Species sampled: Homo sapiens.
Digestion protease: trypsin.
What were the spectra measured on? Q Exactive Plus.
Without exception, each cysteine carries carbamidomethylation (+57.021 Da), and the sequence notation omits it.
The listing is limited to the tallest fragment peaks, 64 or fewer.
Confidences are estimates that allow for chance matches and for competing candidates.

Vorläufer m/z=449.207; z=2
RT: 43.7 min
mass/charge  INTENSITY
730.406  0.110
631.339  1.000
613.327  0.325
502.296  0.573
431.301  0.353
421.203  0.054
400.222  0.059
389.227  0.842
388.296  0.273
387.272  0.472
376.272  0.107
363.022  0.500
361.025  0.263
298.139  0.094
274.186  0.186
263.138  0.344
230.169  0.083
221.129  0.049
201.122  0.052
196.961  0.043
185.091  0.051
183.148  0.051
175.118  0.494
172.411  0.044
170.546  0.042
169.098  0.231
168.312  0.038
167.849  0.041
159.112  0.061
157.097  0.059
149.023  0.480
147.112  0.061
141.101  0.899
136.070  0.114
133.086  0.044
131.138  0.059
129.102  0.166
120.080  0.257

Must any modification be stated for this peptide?
Affirmative: phosphorylation on S1.

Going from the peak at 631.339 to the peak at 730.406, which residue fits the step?
Here the gap is 99.067, a match for valine (V) with its residue mass of 99.068.

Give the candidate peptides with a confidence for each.
* S(ph)VEDLVR	0.99

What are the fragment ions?
175.12: y1+, 274.19: y2+, 387.27: y3+, 502.30: y4+, 631.34: y5+, 730.41: y6+, 613.33: y5-H2O+, 169.10: b2-H3PO4+, 298.14: b3-H3PO4+, 400.22: parent-H3PO4++

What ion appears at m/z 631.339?
m/z 631.339 corresponds to y5+, i.e. the last 5 residues (EDLVR), charge 1+.

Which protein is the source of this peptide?
Endonuclease/exonuclease/phosphatase family domain-containing protein 1 (EEPD1, Q7L9B9), residues 173 to 179.